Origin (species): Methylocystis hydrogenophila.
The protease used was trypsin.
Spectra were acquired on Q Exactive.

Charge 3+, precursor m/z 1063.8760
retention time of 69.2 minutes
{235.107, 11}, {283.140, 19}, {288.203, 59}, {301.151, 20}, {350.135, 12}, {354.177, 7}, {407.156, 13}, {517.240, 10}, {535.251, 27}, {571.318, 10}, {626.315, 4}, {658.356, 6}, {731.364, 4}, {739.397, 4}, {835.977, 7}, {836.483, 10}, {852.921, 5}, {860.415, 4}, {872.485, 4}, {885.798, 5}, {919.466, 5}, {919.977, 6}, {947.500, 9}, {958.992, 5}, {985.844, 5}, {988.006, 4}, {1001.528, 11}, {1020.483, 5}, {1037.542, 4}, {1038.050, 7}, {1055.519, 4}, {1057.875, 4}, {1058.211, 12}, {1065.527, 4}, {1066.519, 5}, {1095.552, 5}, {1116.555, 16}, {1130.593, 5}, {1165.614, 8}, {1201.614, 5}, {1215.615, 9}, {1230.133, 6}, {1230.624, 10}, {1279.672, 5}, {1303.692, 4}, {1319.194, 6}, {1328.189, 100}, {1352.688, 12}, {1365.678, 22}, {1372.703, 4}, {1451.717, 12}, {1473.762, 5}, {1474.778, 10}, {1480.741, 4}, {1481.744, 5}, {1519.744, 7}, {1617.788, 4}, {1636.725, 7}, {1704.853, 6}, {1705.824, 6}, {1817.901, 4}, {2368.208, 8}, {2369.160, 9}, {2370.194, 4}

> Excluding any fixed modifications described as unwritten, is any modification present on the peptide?
Modifications to report: none.

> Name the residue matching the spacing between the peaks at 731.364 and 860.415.
The difference is 129.051, which corresponds to glutamate (E), residue mass 129.043.

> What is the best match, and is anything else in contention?
YADGKPVEATQIVLSHQHVDETLSPADIR
Estimated probability: 99%
Other candidates: none in contention

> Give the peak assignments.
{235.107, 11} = b2, {283.140, 19} = n/a, {288.203, 59} = y2, {301.151, 20} = internal-DGK, {350.135, 12} = b3, {354.177, 7} = n/a, {407.156, 13} = b4, {517.240, 10} = b5-H2O, {535.251, 27} = b5, {571.318, 10} = y5, {626.315, 4} = internal-PVEATQ, {658.356, 6} = y6, {731.364, 4} = b7, {739.397, 4} = n/a, {835.977, 7} = n/a, {836.483, 10} = n/a, {852.921, 5} = y15(2+), {860.415, 4} = b8, {872.485, 4} = y8, {885.798, 5} = n/a, {919.466, 5} = b17(2+), {919.977, 6} = n/a, {947.500, 9} = y26(3+), {958.992, 5} = y17(2+), {985.844, 5} = y27(3+), {988.006, 4} = b18(2+), {1001.528, 11} = y9, {1020.483, 5} = n/a, {1037.542, 4} = b19(2+), {1038.050, 7} = b19(2+) M+1, {1055.519, 4} = n/a, {1057.875, 4} = parent-H2O(3+), {1058.211, 12} = parent-NH3(3+), {1065.527, 4} = n/a, {1066.519, 5} = n/a, {1095.552, 5} = n/a, {1116.555, 16} = y10, {1130.593, 5} = n/a, {1165.614, 8} = y21(2+), {1201.614, 5} = n/a, {1215.615, 9} = y11, {1230.133, 6} = y22(2+), {1230.624, 10} = y22(2+) M+1, {1279.672, 5} = y23(2+), {1303.692, 4} = n/a, {1319.194, 6} = y24-H2O(2+), {1328.189, 100} = y24(2+), {1352.688, 12} = y12, {1365.678, 22} = n/a, {1372.703, 4} = b13, {1451.717, 12} = b27(2+), {1473.762, 5} = n/a, {1474.778, 10} = n/a, {1480.741, 4} = y13, {1481.744, 5} = y13 M+1, {1519.744, 7} = n/a, {1617.788, 4} = y14, {1636.725, 7} = n/a, {1704.853, 6} = y15, {1705.824, 6} = n/a, {1817.901, 4} = y16, {2368.208, 8} = n/a, {2369.160, 9} = n/a, {2370.194, 4} = n/a